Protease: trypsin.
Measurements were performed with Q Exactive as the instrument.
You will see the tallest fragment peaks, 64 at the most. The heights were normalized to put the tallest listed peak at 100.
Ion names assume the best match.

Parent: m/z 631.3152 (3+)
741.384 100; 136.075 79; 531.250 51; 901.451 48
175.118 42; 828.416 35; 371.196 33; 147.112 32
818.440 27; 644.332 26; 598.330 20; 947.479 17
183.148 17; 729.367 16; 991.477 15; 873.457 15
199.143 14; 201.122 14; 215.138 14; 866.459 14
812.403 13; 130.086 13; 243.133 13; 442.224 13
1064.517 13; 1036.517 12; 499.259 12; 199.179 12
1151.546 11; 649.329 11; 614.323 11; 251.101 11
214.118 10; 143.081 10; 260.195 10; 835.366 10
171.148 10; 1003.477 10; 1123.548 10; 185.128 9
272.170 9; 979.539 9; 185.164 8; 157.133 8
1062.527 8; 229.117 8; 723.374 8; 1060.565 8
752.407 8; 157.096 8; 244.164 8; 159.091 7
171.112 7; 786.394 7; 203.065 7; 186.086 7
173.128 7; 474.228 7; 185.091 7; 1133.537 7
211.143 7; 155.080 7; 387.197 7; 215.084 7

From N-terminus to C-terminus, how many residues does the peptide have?
Its length is 17 residues.

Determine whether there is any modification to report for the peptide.
No reportable modification.

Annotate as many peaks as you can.
175.118  y1+
387.197  y3+
474.228  y4+
531.250  y5+
644.332  y6+
741.384  y7+
371.196  y7++
828.416  y8+
991.477  y9+
499.259  b4+
598.330  b5+
729.367  b6+
901.451  b8+
1064.517  b9+
1151.546  b10+
723.374  y7-H2O+
812.403  b7-H2O+
442.224  b8-H2O++
1133.537  b10-H2O+
873.457  a8+
1036.517  a9+
1123.548  a10+
157.096  internal SP-CO
171.112  internal LG
183.148  internal PL-CO
185.091  internal SP
211.143  internal PL
251.101  internal YS
136.075  imm Y

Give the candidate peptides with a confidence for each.
DRNLVMTAYSPLGSPDR
Match confidence: almost certain, 99%

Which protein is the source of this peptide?
alcohol dehydrogenase (NADP(+)) (AKR1A1, A0A671UXD9), residues 236 to 252.

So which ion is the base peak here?
The peak at m/z 741.384 comes from y7+, that is, the last 7 residues (PLGSPDR), charge 1+.

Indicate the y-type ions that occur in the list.
y1, y3, y4, y5, y6, y7, y8 and y9.

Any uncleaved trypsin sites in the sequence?
The chain stayed uncut after R2, which makes 1.